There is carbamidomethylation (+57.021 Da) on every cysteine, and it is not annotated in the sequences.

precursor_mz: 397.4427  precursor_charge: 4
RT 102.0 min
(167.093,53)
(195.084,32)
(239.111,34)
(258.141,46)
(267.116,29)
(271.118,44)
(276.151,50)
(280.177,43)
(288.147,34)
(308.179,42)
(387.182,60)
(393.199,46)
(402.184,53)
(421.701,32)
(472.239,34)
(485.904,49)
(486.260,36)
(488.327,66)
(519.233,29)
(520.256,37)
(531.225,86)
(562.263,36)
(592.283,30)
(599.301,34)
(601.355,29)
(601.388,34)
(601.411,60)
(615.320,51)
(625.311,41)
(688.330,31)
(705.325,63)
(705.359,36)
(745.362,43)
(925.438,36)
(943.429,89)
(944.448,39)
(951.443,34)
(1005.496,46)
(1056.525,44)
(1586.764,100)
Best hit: MRNELTHSVNEEK
Confidence: 99%
Alternatives: none in contention
Modified residues: none; Formula: C64H107N21O24S; Backbone bonds with an ion: 9 of 12; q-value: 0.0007; Observed mass: 1585.742 Da; Stretches of unproven order: S8-V9, N10-E11, E12-K13
Marked peaks: 258.141 y_2-18, 271.118 b_2-17, 276.151 y_2, 288.147 b_2, 387.182 y_3-18, 402.184 b_3, 421.701 y_7^2, 485.904 y_12^3, 519.233 y_4, 520.256 y_9-17^2, 531.225 b_4, 705.325 y_6, 745.362 b_6, 925.438 y_8-18, 943.429 y_8, 951.443 b_8-18, 1056.525 y_9

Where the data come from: Recorded for this sample: organism: Helicobacter pylori. The proteins had been digested by trypsin.